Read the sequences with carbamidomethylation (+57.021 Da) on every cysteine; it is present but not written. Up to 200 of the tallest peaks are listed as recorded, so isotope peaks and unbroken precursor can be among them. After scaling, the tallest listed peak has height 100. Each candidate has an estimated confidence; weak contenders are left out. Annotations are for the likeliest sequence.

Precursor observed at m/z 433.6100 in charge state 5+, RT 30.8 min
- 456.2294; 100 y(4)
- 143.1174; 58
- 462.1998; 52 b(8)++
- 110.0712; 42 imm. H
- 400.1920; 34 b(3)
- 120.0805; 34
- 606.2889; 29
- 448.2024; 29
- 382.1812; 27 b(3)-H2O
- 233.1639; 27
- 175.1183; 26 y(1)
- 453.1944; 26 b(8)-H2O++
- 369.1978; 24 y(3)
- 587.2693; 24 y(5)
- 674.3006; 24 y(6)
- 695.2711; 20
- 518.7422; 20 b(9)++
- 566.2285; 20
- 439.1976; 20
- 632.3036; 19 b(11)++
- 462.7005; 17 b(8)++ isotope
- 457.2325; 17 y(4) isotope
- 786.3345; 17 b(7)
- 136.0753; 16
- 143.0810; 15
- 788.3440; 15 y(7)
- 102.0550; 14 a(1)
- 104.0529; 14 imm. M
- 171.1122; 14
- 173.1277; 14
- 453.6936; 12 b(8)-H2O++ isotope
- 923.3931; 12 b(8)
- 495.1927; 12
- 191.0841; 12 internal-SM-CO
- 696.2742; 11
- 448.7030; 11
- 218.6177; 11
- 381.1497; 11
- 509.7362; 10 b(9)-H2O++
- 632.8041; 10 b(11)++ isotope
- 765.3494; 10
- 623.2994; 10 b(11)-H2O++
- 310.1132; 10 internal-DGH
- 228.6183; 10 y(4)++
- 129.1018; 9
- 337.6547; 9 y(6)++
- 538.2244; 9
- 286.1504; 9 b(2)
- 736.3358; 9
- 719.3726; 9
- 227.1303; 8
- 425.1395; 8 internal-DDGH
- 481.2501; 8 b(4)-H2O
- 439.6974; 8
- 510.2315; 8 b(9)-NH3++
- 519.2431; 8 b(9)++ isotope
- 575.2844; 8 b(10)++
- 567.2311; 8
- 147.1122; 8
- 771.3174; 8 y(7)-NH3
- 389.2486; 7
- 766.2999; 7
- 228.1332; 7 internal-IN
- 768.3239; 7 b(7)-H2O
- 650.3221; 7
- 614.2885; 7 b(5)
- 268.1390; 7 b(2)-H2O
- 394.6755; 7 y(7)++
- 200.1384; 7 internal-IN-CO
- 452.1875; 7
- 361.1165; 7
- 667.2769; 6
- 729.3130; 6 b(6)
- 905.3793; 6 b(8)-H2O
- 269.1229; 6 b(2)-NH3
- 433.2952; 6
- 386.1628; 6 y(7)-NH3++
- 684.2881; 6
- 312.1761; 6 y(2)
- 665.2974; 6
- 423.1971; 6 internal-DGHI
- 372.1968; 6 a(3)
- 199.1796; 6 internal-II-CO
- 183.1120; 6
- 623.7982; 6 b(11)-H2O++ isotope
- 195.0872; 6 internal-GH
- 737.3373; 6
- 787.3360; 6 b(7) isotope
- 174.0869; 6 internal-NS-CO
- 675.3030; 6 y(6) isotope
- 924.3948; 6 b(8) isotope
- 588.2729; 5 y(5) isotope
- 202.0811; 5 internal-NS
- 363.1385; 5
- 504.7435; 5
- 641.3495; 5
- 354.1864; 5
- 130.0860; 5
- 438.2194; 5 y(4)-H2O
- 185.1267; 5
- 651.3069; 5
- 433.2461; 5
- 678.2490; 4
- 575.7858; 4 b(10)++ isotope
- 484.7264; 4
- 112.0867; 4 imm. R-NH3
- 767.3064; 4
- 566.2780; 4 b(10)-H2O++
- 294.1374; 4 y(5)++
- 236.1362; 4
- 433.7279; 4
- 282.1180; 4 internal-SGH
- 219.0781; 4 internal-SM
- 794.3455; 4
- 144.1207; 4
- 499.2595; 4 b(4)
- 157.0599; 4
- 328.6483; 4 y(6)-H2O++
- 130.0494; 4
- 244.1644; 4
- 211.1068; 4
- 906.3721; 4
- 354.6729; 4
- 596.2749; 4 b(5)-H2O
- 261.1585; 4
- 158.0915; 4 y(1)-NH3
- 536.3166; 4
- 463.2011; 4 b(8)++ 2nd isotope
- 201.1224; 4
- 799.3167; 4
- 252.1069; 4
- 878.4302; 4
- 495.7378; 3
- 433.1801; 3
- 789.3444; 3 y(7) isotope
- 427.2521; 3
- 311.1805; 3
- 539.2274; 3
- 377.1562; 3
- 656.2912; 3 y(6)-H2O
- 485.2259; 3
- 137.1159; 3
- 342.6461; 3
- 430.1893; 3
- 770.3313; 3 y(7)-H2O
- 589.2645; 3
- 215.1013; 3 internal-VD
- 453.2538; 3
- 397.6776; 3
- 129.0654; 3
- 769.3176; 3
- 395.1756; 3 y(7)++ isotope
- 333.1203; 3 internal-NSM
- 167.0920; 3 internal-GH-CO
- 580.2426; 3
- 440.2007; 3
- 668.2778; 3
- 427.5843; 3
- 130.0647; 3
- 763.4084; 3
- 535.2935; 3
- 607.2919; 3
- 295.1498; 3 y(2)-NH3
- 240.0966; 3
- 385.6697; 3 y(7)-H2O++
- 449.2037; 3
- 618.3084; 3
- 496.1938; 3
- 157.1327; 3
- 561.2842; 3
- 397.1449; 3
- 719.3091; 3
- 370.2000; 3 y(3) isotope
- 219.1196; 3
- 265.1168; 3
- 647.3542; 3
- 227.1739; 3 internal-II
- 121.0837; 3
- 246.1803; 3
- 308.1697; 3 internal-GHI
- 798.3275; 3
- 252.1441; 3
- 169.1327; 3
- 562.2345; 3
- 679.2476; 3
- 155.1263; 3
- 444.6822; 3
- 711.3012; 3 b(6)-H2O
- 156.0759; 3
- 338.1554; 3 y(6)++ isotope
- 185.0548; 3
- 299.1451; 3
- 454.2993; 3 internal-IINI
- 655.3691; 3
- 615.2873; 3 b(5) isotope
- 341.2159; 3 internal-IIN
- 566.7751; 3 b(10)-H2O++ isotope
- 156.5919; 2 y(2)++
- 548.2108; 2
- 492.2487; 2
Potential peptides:
1. ERNVDDGHIININSMSGHR, probability 0.99
Mass error: -4.8 ppm
Bond coverage: 17 of 18
Organism: Homo sapiens
Measured neutral mass: 2163.014 Da

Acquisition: Source organism: Homo sapiens. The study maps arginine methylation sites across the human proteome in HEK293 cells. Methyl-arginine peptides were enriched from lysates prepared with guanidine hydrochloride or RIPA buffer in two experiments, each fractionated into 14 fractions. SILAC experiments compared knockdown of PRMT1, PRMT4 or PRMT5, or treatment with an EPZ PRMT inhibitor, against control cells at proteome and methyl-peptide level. Protease for the digest: trypsin. Frag. method: HCD.